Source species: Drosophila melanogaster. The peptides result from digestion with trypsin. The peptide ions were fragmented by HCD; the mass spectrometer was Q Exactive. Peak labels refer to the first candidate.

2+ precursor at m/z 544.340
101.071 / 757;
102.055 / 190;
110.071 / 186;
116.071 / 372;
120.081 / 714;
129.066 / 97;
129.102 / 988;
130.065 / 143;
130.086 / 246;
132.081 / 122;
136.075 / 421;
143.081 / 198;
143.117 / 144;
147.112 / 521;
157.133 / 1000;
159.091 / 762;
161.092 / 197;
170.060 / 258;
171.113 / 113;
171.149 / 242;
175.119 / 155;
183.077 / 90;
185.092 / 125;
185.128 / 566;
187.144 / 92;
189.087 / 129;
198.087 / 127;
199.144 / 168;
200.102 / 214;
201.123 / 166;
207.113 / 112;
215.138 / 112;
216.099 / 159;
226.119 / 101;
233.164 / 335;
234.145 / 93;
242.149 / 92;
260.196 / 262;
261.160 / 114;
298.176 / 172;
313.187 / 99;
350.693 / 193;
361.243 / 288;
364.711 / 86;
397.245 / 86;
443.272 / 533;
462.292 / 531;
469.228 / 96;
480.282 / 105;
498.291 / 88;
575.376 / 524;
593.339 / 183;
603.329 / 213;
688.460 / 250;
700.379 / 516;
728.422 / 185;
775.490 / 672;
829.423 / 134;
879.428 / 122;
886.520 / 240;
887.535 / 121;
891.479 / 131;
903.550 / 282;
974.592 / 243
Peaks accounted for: 147.112 (y1 +K), 260.196 (y2 +L), 361.243 (y3 +T), 462.292 (y4 +T), 575.376 (y5 +L), 688.460 (y6 +I), 775.490 (y7 +S), 903.550 (y8 +Q), 974.592 (y9 +A), 185.128 (b2 +LA), 313.187 (b3 +Q), 129.102 (y1-18), 130.086 (y1-17), 886.520 (y8-17), 443.272 (y8-18(2+)), 157.133 (a2), 101.071 (immonium Q)
Best match: LAQSILTTLK
Certainty: near certain
Competing matches: none close
Calculated mass: 1086.6649 Da
Intensity explained: 47%
Bond coverage: 9 of 9
Protein match: Exportin-1 (emb, Q9TVM2)
Residues: 42-51
Protein's organism: Drosophila melanogaster
Measured neutral mass: 1086.665 Da
Order not fixed by the main ion series: none